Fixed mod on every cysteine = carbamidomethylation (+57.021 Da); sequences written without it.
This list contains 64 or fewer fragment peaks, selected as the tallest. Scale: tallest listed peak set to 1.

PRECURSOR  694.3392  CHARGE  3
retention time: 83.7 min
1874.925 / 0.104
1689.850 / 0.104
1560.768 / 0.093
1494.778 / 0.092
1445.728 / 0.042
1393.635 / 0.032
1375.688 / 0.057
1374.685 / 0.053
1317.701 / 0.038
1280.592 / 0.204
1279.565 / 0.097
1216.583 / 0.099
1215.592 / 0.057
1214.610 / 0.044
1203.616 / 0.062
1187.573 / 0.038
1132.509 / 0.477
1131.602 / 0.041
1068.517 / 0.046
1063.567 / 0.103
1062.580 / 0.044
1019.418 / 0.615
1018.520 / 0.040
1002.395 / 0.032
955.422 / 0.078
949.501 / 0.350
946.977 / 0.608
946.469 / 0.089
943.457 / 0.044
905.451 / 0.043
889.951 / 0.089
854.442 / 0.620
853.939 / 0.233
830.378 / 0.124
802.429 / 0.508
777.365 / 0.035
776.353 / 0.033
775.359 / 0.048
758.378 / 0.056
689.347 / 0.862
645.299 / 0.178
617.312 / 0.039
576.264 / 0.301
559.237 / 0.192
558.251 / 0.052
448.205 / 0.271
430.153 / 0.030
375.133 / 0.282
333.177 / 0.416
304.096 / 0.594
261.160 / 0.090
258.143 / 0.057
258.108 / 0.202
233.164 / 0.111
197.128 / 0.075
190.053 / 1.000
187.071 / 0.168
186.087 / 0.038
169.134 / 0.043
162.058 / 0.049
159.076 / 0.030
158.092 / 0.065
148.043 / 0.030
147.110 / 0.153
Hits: {"[Acetyl]-M[Oxidation]NAPDRFELFLLQDGEK": "near certain"}
Modifications: acetylation on the N-terminus and oxidation on M1 | Molecular formula: C92H141N23O30S | Theoretical neutral mass: 2079.9935 Da | Precursor mass error: +1.1 ppm | Explained intensity: 70% | Bonds covered: 11 of 16 | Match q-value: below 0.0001 | Protein's organism: Sordaria macrospora | Neutral mass: 2079.996 Da | Residues the ladder does not order: P4-D5, R6-E8, G15-K17
Assignments:
m/z 158.092: int. NA-CO
m/z 159.076: int. GE-CO
m/z 162.058: a1
m/z 186.087: int. NA
m/z 187.071: int. GE
m/z 190.053: b1
m/z 233.164: int. LF-CO
m/z 258.143: y2-H2O
m/z 261.160: int. LF
m/z 304.096: b2
m/z 333.177: y3
m/z 375.133: b3
m/z 430.153: int. QDGE
m/z 448.205: y4
m/z 558.251: y5-H2O
m/z 559.237: y5-NH3
m/z 576.264: y5
m/z 645.299: int. PDRFE
m/z 689.347: y6
m/z 758.378: int. PDRFEL
m/z 802.429: y7
m/z 853.939: y14^2
m/z 946.469: y16^2
m/z 949.501: y8
m/z 955.422: b8-CH4SO
m/z 1002.395: b8-NH3
m/z 1019.418: b8
m/z 1062.580: y9
m/z 1132.509: b9
m/z 1279.565: b10
m/z 1494.778: y12
m/z 1689.850: y14-NH3
m/z 1874.925: y16-NH3

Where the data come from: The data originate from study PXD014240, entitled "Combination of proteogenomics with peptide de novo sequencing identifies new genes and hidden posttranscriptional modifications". The sample under study is from Sordaria macrospora. Experimental condition: strain: R19027 (wild type); genotype: wild type; genome: PRJNA391581; material: mycelium; time: 7 days; medium: BMM liquid medium; method: trypsin digestion, pH 8. Peptides were generated by digestion with trypsin.